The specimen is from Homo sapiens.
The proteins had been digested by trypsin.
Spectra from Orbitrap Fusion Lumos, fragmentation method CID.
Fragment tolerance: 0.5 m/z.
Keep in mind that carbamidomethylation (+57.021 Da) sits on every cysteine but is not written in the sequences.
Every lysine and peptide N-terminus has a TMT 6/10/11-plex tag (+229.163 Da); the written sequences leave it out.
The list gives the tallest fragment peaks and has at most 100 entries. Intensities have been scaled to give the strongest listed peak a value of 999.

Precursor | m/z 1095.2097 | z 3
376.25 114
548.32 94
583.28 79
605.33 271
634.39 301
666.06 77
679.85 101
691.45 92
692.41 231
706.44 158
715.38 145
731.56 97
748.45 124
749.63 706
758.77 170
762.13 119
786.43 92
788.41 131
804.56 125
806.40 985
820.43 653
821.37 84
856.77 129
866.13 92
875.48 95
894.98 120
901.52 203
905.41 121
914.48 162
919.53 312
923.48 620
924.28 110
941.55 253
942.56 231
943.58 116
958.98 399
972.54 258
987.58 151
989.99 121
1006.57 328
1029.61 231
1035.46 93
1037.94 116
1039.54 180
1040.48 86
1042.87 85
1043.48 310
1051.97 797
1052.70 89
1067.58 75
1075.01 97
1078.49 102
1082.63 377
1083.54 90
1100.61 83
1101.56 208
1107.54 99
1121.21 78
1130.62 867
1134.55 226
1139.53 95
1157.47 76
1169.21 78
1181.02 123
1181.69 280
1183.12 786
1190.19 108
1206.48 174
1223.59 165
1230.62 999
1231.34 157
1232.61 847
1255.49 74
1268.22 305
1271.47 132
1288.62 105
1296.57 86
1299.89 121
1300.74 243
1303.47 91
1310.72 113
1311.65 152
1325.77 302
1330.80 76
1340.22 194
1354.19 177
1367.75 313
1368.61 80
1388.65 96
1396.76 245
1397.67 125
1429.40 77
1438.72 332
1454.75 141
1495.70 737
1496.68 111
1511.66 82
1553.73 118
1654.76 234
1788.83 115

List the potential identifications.
AMCVLAGSDHSASLTDAGEVYVWGSNK [99%]

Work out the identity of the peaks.
376.25 = y1 | 634.39 = y4 | 679.85 = b11²⁺ | 691.45 = b4 | 715.38 = b12²⁺ | 758.77 = b13²⁺ | 786.43 = b5-H2O | 804.56 = b5 | 806.40 = b14-H2O²⁺ | 820.43 = y5 | 821.37 = y5 13C | 866.13 = b15²⁺ | 875.48 = b6 | 901.52 = y6-H2O | 914.48 = b7-H2O or b16-H2O²⁺ | 919.53 = y6 | 923.48 = b16²⁺ | 958.98 = b17²⁺ | 987.58 = b18²⁺ | 1051.97 = b19²⁺ | 1082.63 = y7 | 1083.54 = y7 13C | 1101.56 = b20²⁺ | 1134.55 = b9 | 1181.69 = y8 | 1183.12 = b21²⁺ | 1223.59 = b22-H2O²⁺ | 1232.61 = b22²⁺ | 1310.72 = y9 | 1325.77 = b23²⁺ | 1330.80 = a11 | 1354.19 = b24²⁺ | 1367.75 = y10 | 1368.61 = y10 13C | 1388.65 = b25-H2O²⁺ | 1438.72 = y11 | 1454.75 = b26²⁺ | 1553.73 = y12 | 1654.76 = y13

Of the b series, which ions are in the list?
b4, b5, b6, b9, b11, b12, b13, b15, b16, b17, b18, b19, b20, b21, b22, b23, b24 and b26.